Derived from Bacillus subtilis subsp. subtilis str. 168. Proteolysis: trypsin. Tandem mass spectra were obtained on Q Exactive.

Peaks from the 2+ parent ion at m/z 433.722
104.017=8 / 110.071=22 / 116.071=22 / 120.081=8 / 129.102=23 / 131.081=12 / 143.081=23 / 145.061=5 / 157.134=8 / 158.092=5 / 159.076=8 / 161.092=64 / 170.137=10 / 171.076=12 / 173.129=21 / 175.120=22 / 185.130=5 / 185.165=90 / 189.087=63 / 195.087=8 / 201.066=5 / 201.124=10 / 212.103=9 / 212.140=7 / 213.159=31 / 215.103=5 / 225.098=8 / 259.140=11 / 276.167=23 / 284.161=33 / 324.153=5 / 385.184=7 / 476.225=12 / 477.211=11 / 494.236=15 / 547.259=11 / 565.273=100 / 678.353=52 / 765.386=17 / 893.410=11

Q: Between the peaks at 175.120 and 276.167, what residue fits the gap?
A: The step is 101.047; threonine (T) has residue mass 101.048 and matches it.

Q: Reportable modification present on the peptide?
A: Yes, dioxidation on W5.

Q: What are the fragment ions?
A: {"175.120": "y1 +R", "276.167": "y2 +T", "494.236": "y3 +W[Dioxidation]", "565.273": "y4 +A", "678.353": "y5 +I", "765.386": "y6 +S", "189.087": "b2 +TS", "158.092": "y1-NH3", "259.140": "y2-NH3", "476.225": "y3-H2O", "477.211": "y3-NH3", "547.259": "y4-H2O", "171.076": "b2-H2O", "284.161": "b3-H2O", "161.092": "a2", "157.134": "internal IA-CO", "173.129": "internal SI-CO", "185.130": "internal IA", "201.124": "internal SI"}

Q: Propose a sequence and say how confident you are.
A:
#1 TSIAW[Dioxidation]TR: high

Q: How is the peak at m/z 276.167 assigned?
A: m/z 276.167 is due to y2, that is, the last 2 residues (TR), charge 1+.

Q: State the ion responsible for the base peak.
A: Identity of m/z 565.273: y4 - the last 4 residues (AWTR), charge 1+.

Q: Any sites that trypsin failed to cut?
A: It has none.

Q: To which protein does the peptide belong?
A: Aryl-phospho-beta-D-glucosidase BglH (bglH, P40740), residues 85 to 91.